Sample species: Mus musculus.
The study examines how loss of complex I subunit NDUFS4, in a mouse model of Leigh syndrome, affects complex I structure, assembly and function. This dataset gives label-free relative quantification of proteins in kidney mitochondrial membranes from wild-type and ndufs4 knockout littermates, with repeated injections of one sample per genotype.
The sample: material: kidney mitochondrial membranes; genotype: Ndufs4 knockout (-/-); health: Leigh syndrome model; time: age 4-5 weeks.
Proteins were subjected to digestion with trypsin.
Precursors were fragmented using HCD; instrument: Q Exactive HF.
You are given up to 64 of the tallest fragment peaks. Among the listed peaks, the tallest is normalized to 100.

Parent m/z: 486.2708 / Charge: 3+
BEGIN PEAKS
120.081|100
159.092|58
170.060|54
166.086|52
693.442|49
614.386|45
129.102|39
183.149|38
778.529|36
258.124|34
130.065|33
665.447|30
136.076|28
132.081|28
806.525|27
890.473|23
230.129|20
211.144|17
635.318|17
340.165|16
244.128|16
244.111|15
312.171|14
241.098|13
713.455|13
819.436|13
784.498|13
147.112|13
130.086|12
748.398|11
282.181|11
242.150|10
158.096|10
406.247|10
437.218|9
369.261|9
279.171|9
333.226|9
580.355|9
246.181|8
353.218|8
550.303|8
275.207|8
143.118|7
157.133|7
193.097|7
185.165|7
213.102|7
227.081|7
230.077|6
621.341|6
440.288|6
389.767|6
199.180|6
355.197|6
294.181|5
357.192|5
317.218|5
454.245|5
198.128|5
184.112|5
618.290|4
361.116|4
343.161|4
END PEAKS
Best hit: WGLPIAAINDMKK
Probability: 0.99
PTMs: none
Chemical formula: C67H109N17O17S
Theoretical neutral mass: 1455.7908 Da
Mass error: -0.2 ppm
Bond coverage: 10 of 12
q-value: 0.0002
Organism: Mus musculus
Neutral mass: 1455.791 Da
Termini: one end was not made by the enzyme
Stretches of unproven order: W1-G2, N9-D10
Fragment ions: 147.11 is y1 | 275.21 is y2 | 406.25 is y3 | 635.32 is y5 | 748.40 is y6 | 819.44 is y7 | 890.47 is y8 | 244.11 is b2 | 357.19 is b3 | 454.25 is b4 | 129.10 is y1-H2O | 130.09 is y1-NH3 | 618.29 is y5-NH3 | 159.09 is imm. W